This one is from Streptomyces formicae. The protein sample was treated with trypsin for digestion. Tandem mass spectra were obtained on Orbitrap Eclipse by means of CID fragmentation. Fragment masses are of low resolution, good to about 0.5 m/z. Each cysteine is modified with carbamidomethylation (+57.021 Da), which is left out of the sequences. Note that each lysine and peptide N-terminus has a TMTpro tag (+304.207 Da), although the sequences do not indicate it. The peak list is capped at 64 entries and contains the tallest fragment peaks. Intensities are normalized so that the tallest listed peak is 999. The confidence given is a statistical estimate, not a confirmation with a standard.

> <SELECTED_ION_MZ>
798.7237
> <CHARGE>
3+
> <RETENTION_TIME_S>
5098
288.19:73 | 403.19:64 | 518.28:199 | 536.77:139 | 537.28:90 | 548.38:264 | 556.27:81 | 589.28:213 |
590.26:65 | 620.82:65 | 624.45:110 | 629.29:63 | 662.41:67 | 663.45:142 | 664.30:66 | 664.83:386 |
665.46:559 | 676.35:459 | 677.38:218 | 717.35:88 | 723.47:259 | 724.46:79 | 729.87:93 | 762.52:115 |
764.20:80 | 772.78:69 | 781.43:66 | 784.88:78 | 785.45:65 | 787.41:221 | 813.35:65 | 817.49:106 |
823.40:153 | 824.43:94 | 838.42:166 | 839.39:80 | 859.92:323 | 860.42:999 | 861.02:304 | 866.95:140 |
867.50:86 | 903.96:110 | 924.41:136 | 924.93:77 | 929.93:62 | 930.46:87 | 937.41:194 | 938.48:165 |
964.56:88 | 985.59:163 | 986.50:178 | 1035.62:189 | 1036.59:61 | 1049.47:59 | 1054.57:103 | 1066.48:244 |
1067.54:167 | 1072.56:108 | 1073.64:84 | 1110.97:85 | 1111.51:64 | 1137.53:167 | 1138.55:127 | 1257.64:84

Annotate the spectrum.
b(13)^2+ at 860.42 | y(6) at 676.35 | b(10)^2+ at 664.83 | b(4) at 723.47 | y(9) at 1066.48 | y(6) 13C at 677.38 | y(5) at 589.28 | y(4) at 518.28 | y(8) at 937.41 | y(9) 13C at 1067.54 | y(10) at 1137.53 | b(5) at 838.42 | b(6) at 985.59 | y(7) at 823.40 | y(10) 13C at 1138.55 | b(3) or y(11)-H2O^2+ at 624.45 | b(7) at 1072.56 | y(7) 13C at 824.43 | b(9) at 1257.64 | b(7) 13C at 1073.64 | b(5) 13C at 839.39 | b(4) 13C at 724.46 | y(2) at 288.19 | y(5) 13C at 590.26 | y(3) at 403.19 | b(8)-H2O at 1111.51 | b(9)^2+ at 629.29 | b(15)-H2O^2+ at 929.93 | y(9)-NH3 at 1049.47

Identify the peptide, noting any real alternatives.
TFAVDFSGQAENFSADDLR (high)

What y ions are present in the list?
y2, y3, y4, y5, y6, y7, y8, y9 and y10.

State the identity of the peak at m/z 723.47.
The peak at m/z 723.47 comes from b(4), that is, the first 4 residues (TFAV), charge 1+.

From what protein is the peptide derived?
asparagine synthase (glutamine-hydrolyzing) (KY5_0589c, A0A291Q285), residues 286 to 304.